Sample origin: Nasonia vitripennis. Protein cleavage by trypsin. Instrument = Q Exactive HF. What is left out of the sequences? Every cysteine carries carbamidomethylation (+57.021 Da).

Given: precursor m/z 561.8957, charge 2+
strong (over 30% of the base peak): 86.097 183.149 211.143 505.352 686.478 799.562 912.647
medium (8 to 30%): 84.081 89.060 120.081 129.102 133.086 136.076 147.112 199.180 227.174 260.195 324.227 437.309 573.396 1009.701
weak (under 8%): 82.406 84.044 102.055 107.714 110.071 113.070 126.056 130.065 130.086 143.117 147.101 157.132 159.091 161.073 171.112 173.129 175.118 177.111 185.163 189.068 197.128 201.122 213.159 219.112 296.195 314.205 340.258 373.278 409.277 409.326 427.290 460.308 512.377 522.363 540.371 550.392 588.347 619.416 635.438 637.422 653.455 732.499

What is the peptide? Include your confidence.
LPLILLSILK
Confidence: almost certain
Other contenders: none in contention

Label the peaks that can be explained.
imm L/I = 86.10 | b2 = 211.14 | a2 = 183.15 | y7 = 799.56 | y9^2 = 505.35 | y6 = 686.48 | y8 = 912.65 | b3 = 324.23 | y1 = 147.11 | y5 = 573.40 | y1-H2O = 129.10 | internal-LI-CO = 199.18 | imm K-NH3 = 84.08 | y9 = 1009.70 | internal-LI = 227.17 | b4 = 437.31 | y2 = 260.20 | y1-NH3 = 130.09 | y4 = 460.31 | internal-ILLS = 427.29 | b5 = 550.39 | internal-LS = 201.12 | y3 = 373.28 | internal-LLS = 314.21 | b7-H2O = 732.50 | internal-LLS-H2O = 296.20 | internal-LIL = 340.26 | internal-PLILLS = 637.42 | internal-LS-CO = 173.13

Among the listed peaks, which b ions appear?
b2, b3, b4 and b5.

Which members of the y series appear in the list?
y1, y2, y3, y4, y5, y6, y7, y8 and y9.

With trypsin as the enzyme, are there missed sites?
No.